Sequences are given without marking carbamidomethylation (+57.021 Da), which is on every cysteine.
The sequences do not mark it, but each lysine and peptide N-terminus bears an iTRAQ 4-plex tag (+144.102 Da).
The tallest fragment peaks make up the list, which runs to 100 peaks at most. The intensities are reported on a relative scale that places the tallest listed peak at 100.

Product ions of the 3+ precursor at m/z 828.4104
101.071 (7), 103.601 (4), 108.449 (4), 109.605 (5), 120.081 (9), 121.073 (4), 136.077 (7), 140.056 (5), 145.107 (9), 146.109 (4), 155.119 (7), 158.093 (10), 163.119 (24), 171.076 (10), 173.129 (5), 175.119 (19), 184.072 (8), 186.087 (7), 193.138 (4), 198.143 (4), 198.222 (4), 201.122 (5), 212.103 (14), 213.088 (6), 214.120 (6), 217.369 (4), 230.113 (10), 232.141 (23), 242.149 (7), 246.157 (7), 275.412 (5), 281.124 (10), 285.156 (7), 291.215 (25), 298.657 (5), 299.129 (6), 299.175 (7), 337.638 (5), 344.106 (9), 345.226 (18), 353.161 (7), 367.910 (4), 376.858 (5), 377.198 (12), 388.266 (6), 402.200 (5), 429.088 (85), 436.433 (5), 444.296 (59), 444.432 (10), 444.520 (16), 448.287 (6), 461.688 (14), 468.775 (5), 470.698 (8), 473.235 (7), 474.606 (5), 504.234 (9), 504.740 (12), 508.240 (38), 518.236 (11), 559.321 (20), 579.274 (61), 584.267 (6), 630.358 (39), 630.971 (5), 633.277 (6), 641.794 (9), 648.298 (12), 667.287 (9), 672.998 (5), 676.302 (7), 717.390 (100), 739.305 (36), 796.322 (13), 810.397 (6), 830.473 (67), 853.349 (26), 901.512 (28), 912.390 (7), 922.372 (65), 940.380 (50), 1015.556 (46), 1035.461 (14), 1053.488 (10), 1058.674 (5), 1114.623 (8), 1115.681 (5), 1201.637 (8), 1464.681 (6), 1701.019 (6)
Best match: TMMACGGSIQTSVNALSADVLGR
Match confidence: 99%
Also possible: none close
Formula: C98[13C]3H175N30[15N]O35S3; Error: -0.3 ppm; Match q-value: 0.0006; From protein: T-complex protein 1 subunit eta (CCT7, Q99832); Measured neutral mass: 2482.209 Da; Residues whose order the peaks leave open: I9-S12
Assignments:
m/z 101.071: imm Q
m/z 158.093: y1-17
m/z 173.129: SI-28 internal
m/z 175.119: y1
m/z 186.087: NA internal
m/z 201.122: SI internal
m/z 212.103: QT-18 internal
m/z 214.120: VN internal
m/z 230.113: QT internal
m/z 232.141: y2
m/z 242.149: IQ internal
m/z 246.157: b1
m/z 285.156: VNA internal
m/z 345.226: y3
m/z 377.198: b2
m/z 402.200: TSVN internal
m/z 444.296: y4
m/z 508.240: b3
m/z 559.321: y5
m/z 579.274: b4
m/z 630.358: y6
m/z 717.390: y7
m/z 739.305: b5
m/z 796.322: b6
m/z 830.473: y8
m/z 853.349: b7
m/z 901.512: y9
m/z 912.390: a8
m/z 922.372: b8-18
m/z 940.380: b8
m/z 1015.556: y10
m/z 1035.461: b9-18
m/z 1114.623: y11

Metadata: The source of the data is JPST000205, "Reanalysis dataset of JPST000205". Biological source: Homo sapiens. Sample conditions: strain: HCT116; material: cells; health: colorectal cancer; itraq mix: metastatic clone (116, 117) vs non-metastatic parent clone (114, 115). Digestion enzyme: trypsin. Analysis was carried out on LTQ Orbitrap Velos.